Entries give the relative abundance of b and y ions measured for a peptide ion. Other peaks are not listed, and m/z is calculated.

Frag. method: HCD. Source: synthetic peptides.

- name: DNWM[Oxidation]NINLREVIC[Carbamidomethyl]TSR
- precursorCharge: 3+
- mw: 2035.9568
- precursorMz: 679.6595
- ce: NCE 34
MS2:
1. 175.119 (19.3) = y1+
2. 230.077 (25.7) = b2+
3. 262.118 (0.5) = y4++
4. 262.151 (2.9) = y2+
5. 318.660 (1.1) = y5++
6. 363.199 (4.6) = y3+
7. 416.156 (9.0) = b3+
8. 510.766 (13.5) = y8++
9. 523.229 (13.3) = y4+
10. 563.192 (3.1) = b4+
11. 567.308 (14.7) = y9++
12. 624.330 (62.1) = y10++
13. 636.313 (16.3) = y5+
14. 680.872 (30.8) = y11++
15. 735.382 (5.8) = y6+
16. 737.893 (100.0) = y12++
17. 811.411 (55.8) = y13++
18. 864.424 (8.9) = y7+
19. 904.451 (17.7) = y14++

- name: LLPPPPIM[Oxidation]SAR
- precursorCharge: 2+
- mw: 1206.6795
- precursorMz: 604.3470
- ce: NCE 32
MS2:
1. 175.119 (1.1) = y1+
2. 227.175 (4.0) = b2+
3. 324.228 (0.4) = b3+
4. 333.188 (0.2) = y3+
5. 345.684 (4.3) = y6++
6. 394.210 (45.5) = y7++
7. 421.281 (0.2) = b4+
8. 442.737 (56.5) = y8++
9. 480.223 (0.5) = y4+
10. 491.263 (100.0) = y9++
11. 547.805 (0.1) = y10++
12. 593.308 (0.6) = y5+
13. 690.360 (6.0) = y6+
14. 787.413 (25.5) = y7+
15. 884.466 (11.2) = y8+
16. 981.519 (7.1) = y9+

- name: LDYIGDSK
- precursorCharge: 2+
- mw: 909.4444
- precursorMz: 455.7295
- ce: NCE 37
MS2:
1. 147.113 (17.8) = y1+
2. 229.118 (25.5) = b2+
3. 234.145 (100.0) = y2+
4. 349.172 (15.3) = y3+
5. 392.182 (7.0) = b3+
6. 406.193 (68.3) = y4+
7. 519.277 (35.1) = y5+
8. 682.341 (23.5) = y6+
9. 797.368 (15.6) = y7+

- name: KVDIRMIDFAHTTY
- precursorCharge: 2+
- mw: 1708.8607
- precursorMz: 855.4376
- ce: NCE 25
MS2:
1. 182.081 (13.9) = y1+
2. 343.198 (4.9) = b3+
3. 521.235 (7.0) = y4+
4. 663.853 (25.5) = b11++
5. 684.342 (7.3) = y11++
6. 714.377 (32.2) = b12++
7. 739.341 (9.6) = y6+
8. 764.901 (100.0) = b13++
9. 791.390 (3.6) = y13++
10. 971.534 (14.5) = b8+
11. 1189.640 (7.4) = b10+

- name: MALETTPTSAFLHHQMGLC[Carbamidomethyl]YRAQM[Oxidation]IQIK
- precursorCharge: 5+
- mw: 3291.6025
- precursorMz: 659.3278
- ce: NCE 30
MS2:
1. 147.113 (23.4) = y1+
2. 203.085 (66.5) = b2+
3. 260.197 (13.5) = y2+
4. 316.169 (20.2) = b3+
5. 445.212 (13.0) = b4+
6. 546.259 (10.5) = b5+
7. 631.648 (13.6) = y15+++
8. 647.307 (20.5) = b6+
9. 656.322 (9.1) = b18+++
10. 677.334 (14.4) = y16+++
11. 715.029 (8.5) = y17+++
12. 720.379 (5.1) = y11++
13. 748.889 (9.6) = y12++
14. 764.052 (31.4) = y18+++
15. 769.377 (19.9) = b14++
16. 787.731 (19.6) = y19+++
17. 814.409 (9.8) = y13++
18. 816.741 (56.8) = y20+++
19. 850.424 (30.7) = y21+++
20. 878.439 (18.6) = y14++
21. 882.775 (100.0) = y22+++
22. 916.457 (10.4) = y23+++
23. 946.968 (12.3) = y15++
24. 950.140 (10.5) = y24+++
25. 1015.498 (8.4) = y16++

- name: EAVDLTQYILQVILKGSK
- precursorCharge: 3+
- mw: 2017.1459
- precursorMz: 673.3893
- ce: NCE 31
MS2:
1. 147.113 (8.2) = y1+
2. 201.087 (42.6) = b2+
3. 291.166 (26.5) = y3+
4. 419.261 (23.5) = y4+
5. 493.324 (7.8) = y9++
6. 532.345 (12.1) = y5+
7. 631.398 (13.9) = y11++
8. 645.429 (34.3) = y6+
9. 695.427 (31.2) = y12++
10. 744.498 (35.3) = y7+
11. 745.951 (100.0) = y13++
12. 802.493 (32.4) = y14++
13. 860.006 (85.0) = y15++
14. 872.556 (42.8) = y8+
15. 909.540 (13.1) = y16++
16. 985.640 (60.4) = y9+
17. 1098.724 (26.6) = y10+
18. 1261.788 (13.8) = y11+

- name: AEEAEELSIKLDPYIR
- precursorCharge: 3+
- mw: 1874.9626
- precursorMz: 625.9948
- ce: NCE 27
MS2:
1. 175.119 (3.4) = y1+
2. 201.087 (54.2) = b2+
3. 274.663 (3.0) = y4++
4. 288.203 (0.8) = y2+
5. 330.130 (13.5) = b3+
6. 332.177 (0.5) = y5++
7. 401.167 (2.9) = b4+
8. 451.266 (0.8) = y3+
9. 452.766 (5.0) = y7++
10. 509.308 (2.3) = y8++
11. 530.209 (0.9) = b5+
12. 548.319 (39.7) = y4+
13. 552.824 (12.6) = y9++
14. 607.319 (0.5) = b11++
15. 609.366 (12.5) = y10++
16. 663.346 (7.0) = y5+
17. 664.833 (0.3) = b12++
18. 673.888 (16.6) = y11++
19. 738.409 (24.9) = y12++
20. 773.927 (46.7) = y13++
21. 776.430 (8.8) = y6+
22. 838.449 (100.0) = y14++
23. 859.368 (0.2) = b8+
24. 902.970 (6.8) = y15++
25. 904.525 (7.9) = y7+
26. 1017.609 (2.3) = y8+
27. 1104.641 (3.7) = y9+
28. 1217.725 (0.9) = y10+
29. 1346.768 (0.4) = y11+